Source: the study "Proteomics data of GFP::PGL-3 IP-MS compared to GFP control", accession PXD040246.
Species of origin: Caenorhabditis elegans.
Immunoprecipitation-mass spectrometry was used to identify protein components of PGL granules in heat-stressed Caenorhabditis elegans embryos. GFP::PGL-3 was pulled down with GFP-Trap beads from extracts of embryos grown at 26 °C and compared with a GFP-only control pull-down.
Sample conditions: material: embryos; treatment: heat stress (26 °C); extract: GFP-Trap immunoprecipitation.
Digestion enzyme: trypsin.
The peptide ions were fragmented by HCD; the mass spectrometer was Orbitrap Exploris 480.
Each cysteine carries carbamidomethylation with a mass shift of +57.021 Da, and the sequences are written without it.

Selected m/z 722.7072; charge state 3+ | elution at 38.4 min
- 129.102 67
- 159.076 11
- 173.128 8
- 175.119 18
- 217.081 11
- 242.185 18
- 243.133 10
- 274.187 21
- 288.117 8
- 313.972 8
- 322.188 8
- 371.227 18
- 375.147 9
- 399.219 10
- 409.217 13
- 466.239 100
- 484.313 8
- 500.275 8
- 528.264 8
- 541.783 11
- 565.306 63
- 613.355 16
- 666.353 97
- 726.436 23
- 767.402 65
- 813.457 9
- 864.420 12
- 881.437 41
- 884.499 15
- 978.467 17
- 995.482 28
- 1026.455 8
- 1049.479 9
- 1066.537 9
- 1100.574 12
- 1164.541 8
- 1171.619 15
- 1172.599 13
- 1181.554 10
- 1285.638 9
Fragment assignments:
int(SA) 159.076
y1 175.119
int(TD) 217.081
b2 242.185
int(EL) 243.133
int(ATD) 288.117
y2 322.188
b3 371.227
int(SATD) 375.147
y3 409.217
y4 466.239
b4 484.313
b10-H2O++ 541.783
y5 565.306
b5 613.355
y6 666.353
b6 726.436
y7 767.402
b7 813.457
y8-NH3 864.420
y8 881.437
b8 884.499
y9-NH3 978.467
y9 995.482
y10 1066.537
b10 1100.574
y11-NH3 1164.541
b11 1171.619
y11 1181.554
b12 1285.638
First choice: IKELELSATDANNTTVGSFR 98%
Modified residues: none; Formula: C92H152N26O34; Monoisotopic mass: 2165.0964 Da; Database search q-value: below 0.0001; Protein match: Spindle-defective protein 5 (spd-5, P91349); Residues: 164-183; Taxon: Caenorhabditis elegans; Precursor neutral mass: 2165.100 Da; Residues the ladder does not order: I1-K2